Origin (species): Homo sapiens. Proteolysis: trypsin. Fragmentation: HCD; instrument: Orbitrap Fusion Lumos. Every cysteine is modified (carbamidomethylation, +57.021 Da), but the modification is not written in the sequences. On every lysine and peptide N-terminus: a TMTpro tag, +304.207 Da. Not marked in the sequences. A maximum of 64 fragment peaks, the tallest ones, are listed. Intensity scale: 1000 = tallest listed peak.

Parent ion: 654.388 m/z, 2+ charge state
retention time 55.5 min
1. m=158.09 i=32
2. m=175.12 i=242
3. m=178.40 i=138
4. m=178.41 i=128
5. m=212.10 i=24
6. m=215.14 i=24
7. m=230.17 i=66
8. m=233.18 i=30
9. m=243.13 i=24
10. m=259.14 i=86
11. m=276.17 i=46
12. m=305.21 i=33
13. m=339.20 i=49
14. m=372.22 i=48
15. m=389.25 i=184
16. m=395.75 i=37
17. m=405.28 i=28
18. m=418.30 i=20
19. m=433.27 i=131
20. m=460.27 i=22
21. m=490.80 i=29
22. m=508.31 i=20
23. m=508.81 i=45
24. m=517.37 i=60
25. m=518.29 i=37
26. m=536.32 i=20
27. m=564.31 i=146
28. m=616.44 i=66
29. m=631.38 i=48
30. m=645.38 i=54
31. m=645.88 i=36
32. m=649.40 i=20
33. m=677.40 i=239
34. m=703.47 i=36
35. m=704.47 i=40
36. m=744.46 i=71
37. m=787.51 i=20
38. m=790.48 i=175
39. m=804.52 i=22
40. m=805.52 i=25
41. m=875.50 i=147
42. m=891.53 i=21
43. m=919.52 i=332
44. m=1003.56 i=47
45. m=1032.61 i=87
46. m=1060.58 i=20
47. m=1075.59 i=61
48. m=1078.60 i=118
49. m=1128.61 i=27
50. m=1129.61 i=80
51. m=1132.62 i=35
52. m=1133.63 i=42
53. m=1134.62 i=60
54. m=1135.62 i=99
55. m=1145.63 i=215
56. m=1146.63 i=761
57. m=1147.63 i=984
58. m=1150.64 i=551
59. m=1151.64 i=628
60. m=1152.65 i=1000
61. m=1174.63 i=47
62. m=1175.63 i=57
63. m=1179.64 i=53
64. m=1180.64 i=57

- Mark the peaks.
  175.12 is y1 +R; 276.17 is y2 +T; 389.25 is y3 +L; 518.29 is y4 +E; 631.38 is y5 +L; 744.46 is y6 +L; 875.50 is y7 +M; 433.27 is b1 +Q; 564.31 is b2 +M; 677.40 is b3 +L; 790.48 is b4 +L; 919.52 is b5 +E; 1032.61 is b6 +L; 158.09 is y1-NH3; 259.14 is y2-NH3; 372.22 is y3-NH3; 405.28 is a1; 536.32 is a2; 649.40 is a3; 891.53 is a5; 645.38 is prec-H2O++; 645.88 is prec-NH3++; 305.21 is intact tag

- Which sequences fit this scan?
  - QMLLELTR - confident, 99%

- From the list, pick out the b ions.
  b1, b2, b3, b4, b5 and b6.

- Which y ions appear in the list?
  y1, y2, y3, y4, y5, y6 and y7.

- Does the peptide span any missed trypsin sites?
  None were missed.

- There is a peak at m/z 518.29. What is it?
  The peak at m/z 518.29 is y4: the last 4 residues (ELTR), charge 1+.